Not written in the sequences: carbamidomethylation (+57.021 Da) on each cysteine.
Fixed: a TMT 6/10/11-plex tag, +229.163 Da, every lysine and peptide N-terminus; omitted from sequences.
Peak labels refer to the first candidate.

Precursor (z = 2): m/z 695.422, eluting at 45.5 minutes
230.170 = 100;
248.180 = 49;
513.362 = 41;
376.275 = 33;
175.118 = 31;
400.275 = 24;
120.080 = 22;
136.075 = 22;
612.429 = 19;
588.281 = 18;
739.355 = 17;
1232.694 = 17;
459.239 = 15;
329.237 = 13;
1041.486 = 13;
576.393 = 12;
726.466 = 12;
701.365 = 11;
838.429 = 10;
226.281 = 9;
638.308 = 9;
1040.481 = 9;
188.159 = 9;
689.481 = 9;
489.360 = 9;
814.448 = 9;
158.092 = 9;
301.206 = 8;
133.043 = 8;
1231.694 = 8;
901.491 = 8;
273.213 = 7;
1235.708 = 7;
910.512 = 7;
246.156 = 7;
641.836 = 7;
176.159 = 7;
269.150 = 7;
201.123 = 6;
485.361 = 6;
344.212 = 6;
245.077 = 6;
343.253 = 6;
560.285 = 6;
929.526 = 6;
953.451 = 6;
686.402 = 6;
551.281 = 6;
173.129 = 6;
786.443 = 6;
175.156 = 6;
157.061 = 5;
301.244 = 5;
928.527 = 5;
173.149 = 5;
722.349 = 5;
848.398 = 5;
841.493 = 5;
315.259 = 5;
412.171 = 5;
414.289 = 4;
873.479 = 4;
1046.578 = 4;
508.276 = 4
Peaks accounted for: 376.275 (y1 +K); 489.360 (y2 +L); 576.393 (y3 +S); 689.481 (y4 +L); 344.212 (b1 +N); 459.239 (b2 +D); 588.281 (b3 +E); 701.365 (b4 +I); 814.448 (b5 +L); 560.285 (a3); 230.170 (whole tag)
Candidates: {"NDEILSLK": 0.99}
Mods: only the fixed ones
Monoisotopic mass: 1388.8281 Da
Explained intensity: 30%
Bond coverage: 7 of 7
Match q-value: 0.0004
Order not fixed by the main ion series: none

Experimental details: Source organism: Homo sapiens. Sample details: strain: SaOS-2; material: osteosarcoma cells; tmt mix: MST4 overexpression and empty vector control, three replicates each. Protease used: trypsin. Spectra from Orbitrap Fusion, fragmentation method HCD.